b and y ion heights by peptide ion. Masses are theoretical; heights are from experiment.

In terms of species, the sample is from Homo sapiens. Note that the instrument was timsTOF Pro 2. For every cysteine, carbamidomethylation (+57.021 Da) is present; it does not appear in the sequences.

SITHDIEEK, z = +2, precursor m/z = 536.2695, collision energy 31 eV
554.257 100 b5+
633.309 88 y5+
518.282 78 y4+
871.416 48 y7+
667.341 42 b6+
770.368 38 y6+
405.198 28 y3+
302.171 21 b3+
796.384 21 b7+
276.155 16 y2+
439.230 16 b4+

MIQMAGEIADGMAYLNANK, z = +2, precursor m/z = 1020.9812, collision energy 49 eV
373.190 100 b3+
1117.502 98 b11+
559.320 97 y5+
1280.630 84 y12+
245.132 82 b2+
504.231 82 b4+
1167.546 74 y11+
446.236 66 y4+
575.268 62 b5+
722.383 59 y6+
1096.509 56 y10+
261.156 43 y2+
981.482 39 y9+
1537.732 39 y15+
761.332 38 b7+
793.420 38 y7+
924.461 38 y8+
1319.579 34 b13+
332.193 18 y3+
632.289 18 b6+
874.416 18 b8+
1060.480 18 b10+
1668.772 18 y16+
1466.694 16 y14+

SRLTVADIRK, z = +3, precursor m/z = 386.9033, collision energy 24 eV
416.298 100 y3+
557.341 98 b5+
602.362 93 y5+
458.272 62 b4+
506.799 57 b9++
208.653 44 y3++
531.325 41 y4+
458.285 34 y8++
357.224 22 b3+
628.378 19 b6+
743.405 14 b7+
244.140 13 b2+
701.430 9 y6+
303.214 7 y2+

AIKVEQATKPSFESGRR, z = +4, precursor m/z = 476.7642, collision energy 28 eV
468.238 100 y8++
238.140 93 y4++
419.712 54 y7++
618.328 54 y11++
376.196 47 y6++
412.292 41 b4+
746.879 38 y13++
796.413 37 y14++
582.810 36 y10++
302.662 29 y5++
682.357 22 y12++
532.286 21 y9++
740.430 17 b7+
604.316 16 y5+
935.469 16 y8+
475.274 15 y4+
541.334 13 b5+
1063.564 13 y9+
669.393 12 b6+
577.332 6 b11++

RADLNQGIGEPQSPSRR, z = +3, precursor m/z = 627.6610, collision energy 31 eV
414.228 100 y7++
925.485 41 b9+
570.299 30 b5+
343.172 23 b3+
1054.528 17 b10+

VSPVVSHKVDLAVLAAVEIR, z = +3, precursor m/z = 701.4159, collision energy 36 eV
810.975 100 y15++
587.351 85 y5+
383.229 65 b4+
771.472 57 y7+
1232.700 57 b12+
516.314 48 y4+
288.203 41 y2+
958.570 33 y18++
658.388 32 y6+
1268.757 32 y12+
1169.689 29 y11+
417.246 13 y3+
870.541 13 y8+
941.578 13 y9+
1048.579 13 b10+

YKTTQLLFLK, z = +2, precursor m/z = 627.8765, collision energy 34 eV
292.166 100 b2+
520.349 91 y4+
633.433 88 y5+
735.404 81 b6+
761.492 71 y6+
407.265 61 y3+
963.587 55 y8+
862.540 54 y7+
393.213 41 b3+
848.488 38 b7+
1108.640 36 b9+
995.556 17 b8+
1091.682 16 y9+
622.320 14 b5+

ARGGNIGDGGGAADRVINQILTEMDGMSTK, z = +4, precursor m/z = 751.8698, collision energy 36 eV
456.231 100 b5+
371.186 79 b8++
826.417 63 b18++
428.207 51 b10++
946.988 50 b20++
898.365 40 y8+
999.412 23 y9+
1112.496 22 y10+
769.322 21 y7+
523.254 11 y5+

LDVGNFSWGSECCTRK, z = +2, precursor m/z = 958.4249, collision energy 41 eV
499.251 100 b5+
976.452 75 b9+
724.323 74 y5+
1270.530 57 y10+
940.398 53 y7+
646.320 49 b6+
853.365 40 y6+
1417.599 21 y11+
733.352 19 b7+
997.419 19 y8+

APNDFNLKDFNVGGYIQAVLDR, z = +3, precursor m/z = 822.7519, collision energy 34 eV
701.394 100 y6+
573.336 86 y5+
814.478 81 y7+
283.140 50 b3+
1034.563 50 y9+
1091.584 50 y10+
403.230 50 y3+
1198.106 50 y21++
595.830 49 y11++
351.201 45 y6++
398.167 41 b4+
407.743 40 y7++
638.801 35 b11++
508.246 33 b9++
502.298 32 y4+
826.889 28 b15++
1015.484 28 b9+
290.146 27 y2+
659.278 26 b6+
1032.513 26 b19++
581.780 25 b10++
883.431 25 b16++
904.489 25 y16++
1375.664 25 b12+
947.460 23 b17++
745.357 22 b14++
1089.055 21 b20++
688.336 20 b12++
961.510 20 y17++
652.852 19 y12++
1149.579 16 y20++
716.846 14 b13++
772.362 13 b7+
900.457 13 b8+
977.541 13 y8+
1276.596 13 b11+
1451.764 12 y13+
1190.653 11 y11+
1092.558 7 y19++
489.274 6 y8++
1304.696 6 y12+
546.296 6 y10++
1162.553 6 b10+
1694.886 6 y15+
545.235 5 b5+
1146.568 5 b21++

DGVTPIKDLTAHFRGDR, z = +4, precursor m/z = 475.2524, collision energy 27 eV
594.299 100 y10++
650.337 50 y5+
763.415 49 y13++
536.786 45 y9++
470.261 42 b9++
658.347 41 y11++
429.720 30 y7++
480.244 30 y8++
325.672 27 y5++
714.889 24 y12++
373.172 20 b4+

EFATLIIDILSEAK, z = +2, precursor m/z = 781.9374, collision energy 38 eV
547.309 100 y5+
1215.719 90 y11+
675.371 88 b6+
888.504 88 y8+
1216.682 75 b11+
1114.672 54 y10+
348.155 52 b3+
660.393 42 y6+
775.420 42 y7+
1286.757 23 y12+
434.225 21 y4+
1001.588 19 y9+

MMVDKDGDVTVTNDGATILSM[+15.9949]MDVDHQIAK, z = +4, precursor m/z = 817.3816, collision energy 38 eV
873.432 100 y16++
1056.514 71 y9+
702.336 66 y12++
446.681 60 b8++
988.969 57 b19++
809.402 53 y14++
758.879 52 y13++
932.427 52 b18++
645.794 50 y11++
605.279 47 b5+
646.797 45 b12++
810.447 44 y7+
602.278 42 y10++
596.352 41 y5+
925.474 41 y8+
777.327 39 b7+
1138.548 35 y21++
1406.629 35 b13+
703.818 34 b13++
987.967 30 y18++
528.761 27 y9++
596.273 27 b11++
1038.490 26 y19++
1092.470 26 b10+
546.739 25 b10++
459.293 24 y4+
1203.550 19 y10+
1292.586 19 b12+
1191.538 18 b11+
930.945 18 y17++
991.422 15 b9+
892.354 11 b8+
263.088 9 b2+
477.184 9 b4+
1088.025 9 y20++
1516.750 9 y13+
331.234 8 y3+
711.378 8 y6+
844.921 8 y15++
1290.582 8 y11+
720.305 8 b6+
761.332 8 b14++
1403.666 8 y12+